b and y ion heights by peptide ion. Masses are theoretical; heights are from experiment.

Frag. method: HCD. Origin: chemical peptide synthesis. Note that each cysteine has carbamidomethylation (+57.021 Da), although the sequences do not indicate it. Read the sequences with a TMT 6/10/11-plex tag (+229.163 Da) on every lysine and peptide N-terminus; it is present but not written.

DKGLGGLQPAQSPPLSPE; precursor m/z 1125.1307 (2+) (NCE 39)
- 148.06 | 3 [y1]
- 245.11 | 83 [y2]
- 332.15 | 31 [y3]
- 345.20 | 24 [b1]
- 542.28 | 14 [y5]
- 639.33 | 100 [y6]
- 662.90 | 10 [b9++]
- 698.42 | 41 [b10++]
- 702.46 | 19 [b2]
- 726.37 | 2 [y7]
- 759.48 | 17 [b3]
- 762.45 | 20 [b11++]
- 805.97 | 8 [b12++]
- 872.56 | 20 [b4]
- 929.58 | 17 [b5]
- 986.60 | 36 [b6]
- 1099.69 | 41 [b7]
- 1227.75 | 92 [b8]
- 1324.80 | 3 [b9]
- 1395.84 | 12 [b10]
- 1523.89 | 12 [b11]
- 1610.93 | 3 [b12]

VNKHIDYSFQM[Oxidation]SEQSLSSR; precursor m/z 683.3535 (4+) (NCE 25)
- 262.15 | 7 [y2]
- 339.18 | 5 [y6++]
- 349.18 | 32 [y3]
- 389.24 | 11 [b6+++]
- 462.27 | 22 [y4]
- 472.61 | 21 [b8+++]
- 520.74 | 15 [y9++]
- 521.63 | 14 [b9+++]
- 525.84 | 9 [b5++]
- 549.30 | 55 [y5]
- 564.32 | 95 [b10+++]
- 583.36 | 16 [b6++]
- 584.77 | 18 [y10++]
- 613.33 | 80 [b11+++]
- 642.34 | 31 [b12+++]
- 664.89 | 13 [b7++]
- 677.36 | 100 [y6]
- 685.35 | 38 [b13+++]
- 708.41 | 29 [b8++]
- 728.04 | 24 [b14+++]
- 757.05 | 15 [b15+++]
- 781.94 | 55 [b9++]
- 806.40 | 34 [y7]
- 845.97 | 54 [b10++]
- 893.43 | 67 [y8]
- 919.49 | 20 [b11++]
- 1027.52 | 12 [b13++]
- 1040.47 | 28 [y9]
- 1168.53 | 8 [y10]

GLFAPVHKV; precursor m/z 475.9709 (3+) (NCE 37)
- 287.19 | 4 [b1]
- 306.71 | 32 [y3++]
- 356.24 | 2 [y4++]
- 400.28 | 26 [b2]
- 404.77 | 5 [y5++]
- 440.28 | 1 [y6++]
- 475.34 | 57 [y2]
- 476.28 | 4 [b7++]
- 547.34 | 53 [b3]
- 612.40 | 43 [y3]
- 618.38 | 100 [b4]
- 711.47 | 8 [y4]
- 715.43 | 7 [b5]
- 808.52 | 7 [y5]
- 814.50 | 19 [b6]

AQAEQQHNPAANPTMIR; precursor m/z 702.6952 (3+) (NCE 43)
- 175.12 | 34 [y1]
- 288.20 | 6 [y2]
- 301.21 | 30 [b1]
- 419.24 | 6 [y3]
- 429.27 | 66 [b2]
- 500.30 | 67 [b3]
- 511.76 | 8 [b7++]
- 520.29 | 3 [y4]
- 568.79 | 16 [b8++]
- 617.34 | 33 [y5]
- 629.35 | 100 [b4]
- 652.83 | 3 [b10++]
- 731.39 | 12 [y6]
- 757.40 | 70 [b5]
- 802.42 | 23 [y7]
- 873.46 | 14 [y8]
- 885.46 | 52 [b6]
- 970.51 | 88 [y9]
- 1084.56 | 19 [y10]
- 1221.62 | 5 [y11]

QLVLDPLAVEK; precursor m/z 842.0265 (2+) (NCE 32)
- 358.23 | 29 [b1]
- 376.28 | 19 [y1]
- 471.31 | 29 [b2]
- 505.32 | 17 [y2]
- 570.38 | 35 [b3]
- 604.39 | 11 [y3]
- 675.42 | 10 [y4]
- 683.47 | 19 [b4]
- 788.51 | 2 [y5]
- 798.49 | 92 [b5]
- 885.56 | 100 [y6]
- 895.55 | 1 [b6]
- 1000.59 | 17 [y7]
- 1008.63 | 5 [b7]
- 1079.67 | 6 [b8]
- 1113.67 | 19 [y8]
- 1178.73 | 5 [b9]
- 1212.74 | 11 [y9]
- 1307.78 | 4 [b10]
- 1325.82 | 10 [y10]

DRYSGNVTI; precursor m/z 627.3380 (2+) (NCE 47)
- 132.10 | 33 [y1]
- 233.15 | 35 [y2]
- 345.20 | 34 [b1]
- 376.20 | 7 [b4++]
- 404.71 | 19 [b5++]
- 461.73 | 100 [b6++]
- 501.30 | 12 [b2]
- 511.27 | 8 [b7++]
- 664.36 | 3 [b3]
- 751.39 | 3 [b4]
- 808.42 | 19 [b5]
- 909.48 | 5 [y8]
- 922.46 | 68 [b6]

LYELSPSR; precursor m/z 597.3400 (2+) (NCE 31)
- 175.12 | 75 [y1]
- 280.16 | 2 [y5++]
- 343.25 | 44 [b1]
- 359.20 | 14 [y3]
- 446.24 | 12 [y4]
- 506.32 | 73 [b2]
- 559.32 | 62 [y5]
- 635.36 | 87 [b3]
- 688.36 | 26 [y6]
- 748.44 | 60 [b4]
- 835.48 | 100 [b5]
- 851.43 | 87 [y7]
- 1019.56 | 51 [b7]

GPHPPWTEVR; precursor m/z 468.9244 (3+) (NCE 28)
- 175.12 | 3 [y1]
- 261.16 | 12 [b3++]
- 274.19 | 14 [y2]
- 287.19 | 5 [b1]
- 309.68 | 3 [b4++]
- 384.24 | 5 [b2]
- 394.21 | 18 [y6++]
- 442.73 | 100 [y7++]
- 451.25 | 2 [b6++]
- 504.28 | 5 [y4]
- 521.30 | 74 [b3]
- 566.29 | 7 [b8++]
- 690.36 | 6 [y5]
- 787.41 | 25 [y6]
- 884.46 | 5 [y7]

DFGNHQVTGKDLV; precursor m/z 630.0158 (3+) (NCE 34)
- 118.09 | 1 [y1]
- 231.17 | 3 [y2]
- 345.20 | 15 [b1]
- 346.20 | 2 [y3]
- 400.70 | 60 [b5++]
- 464.73 | 100 [b6++]
- 492.27 | 8 [b2]
- 514.26 | 13 [b7++]
- 549.29 | 10 [b3]
- 564.79 | 3 [b8++]
- 593.30 | 1 [b9++]
- 613.36 | 5 [y9++]
- 663.33 | 80 [b4]
- 703.46 | 4 [y4]
- 760.48 | 22 [y5]
- 800.39 | 25 [b5]
- 861.52 | 53 [y6]
- 928.45 | 2 [b6]
- 960.59 | 32 [y7]
- 1088.65 | 5 [y8]

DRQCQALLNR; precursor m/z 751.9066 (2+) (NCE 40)
- 175.12 | 100 [y1]
- 289.16 | 15 [y2]
- 345.20 | 23 [b1]
- 402.25 | 9 [y3]
- 459.23 | 16 [b5++]
- 494.75 | 44 [b6++]
- 501.30 | 9 [b2]
- 515.33 | 12 [y4]
- 551.29 | 38 [b7++]
- 579.81 | 49 [y9++]
- 586.37 | 9 [y5]
- 607.83 | 15 [b8++]
- 664.85 | 14 [b9++]
- 874.46 | 15 [y7]
- 917.45 | 7 [b5]
- 988.48 | 11 [b6]
- 1002.51 | 24 [y8]
- 1101.57 | 13 [b7]
- 1214.65 | 12 [b8]

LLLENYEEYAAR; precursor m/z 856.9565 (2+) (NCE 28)
- 175.12 | 50 [y1]
- 343.25 | 100 [b1]
- 456.34 | 76 [b2]
- 480.26 | 46 [y4]
- 569.42 | 35 [b3]
- 609.30 | 28 [y5]
- 698.46 | 40 [b4]
- 812.51 | 17 [b5]
- 901.41 | 16 [y7]
- 1015.45 | 31 [y8]
- 1104.61 | 32 [b7]
- 1144.49 | 21 [y9]
- 1233.66 | 38 [b8]
- 1257.57 | 37 [y10]
- 1370.66 | 54 [y11]

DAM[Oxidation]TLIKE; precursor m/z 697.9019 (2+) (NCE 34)
- 345.20 | 100 [b1]
- 416.23 | 47 [b2]
- 490.29 | 10 [y6++]
- 505.32 | 72 [y2]
- 563.27 | 11 [b3]
- 618.40 | 39 [y3]
- 624.38 | 22 [b7++]
- 664.32 | 10 [b4]
- 731.49 | 62 [y4]
- 777.40 | 13 [b5]
- 832.53 | 25 [y5]
- 890.49 | 9 [b6]
- 979.57 | 2 [y6]
- 1050.61 | 4 [y7]

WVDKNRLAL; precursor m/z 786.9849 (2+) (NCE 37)
- 416.25 | 55 [b1]
- 472.32 | 100 [y4]
- 515.32 | 20 [b2]
- 529.83 | 5 [y7++]
- 551.33 | 8 [b5++]
- 579.36 | 9 [y8++]
- 586.37 | 14 [y5]
- 629.38 | 52 [b6++]
- 630.34 | 93 [b3]
- 685.92 | 14 [b7++]
- 721.44 | 24 [b8++]
- 943.62 | 82 [y6]
- 1058.65 | 20 [y7]
- 1101.65 | 5 [b5]
- 1157.72 | 33 [y8]

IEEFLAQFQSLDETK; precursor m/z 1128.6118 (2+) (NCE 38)
- 343.25 | 47 [b1]
- 376.28 | 63 [y1]
- 472.30 | 54 [b2]
- 477.32 | 47 [y2]
- 601.34 | 100 [b3]
- 606.37 | 65 [y3]
- 721.39 | 38 [y4]
- 748.41 | 93 [b4]
- 834.48 | 18 [y5]
- 861.49 | 76 [b5]
- 921.51 | 32 [y6]
- 932.53 | 48 [b6]
- 1049.57 | 15 [y7]
- 1060.59 | 39 [b7]
- 1196.64 | 19 [y8]
- 1207.66 | 11 [b8]
- 1324.69 | 10 [y9]
- 1335.71 | 6 [b9]
- 1395.73 | 21 [y10]
- 1655.88 | 5 [y12]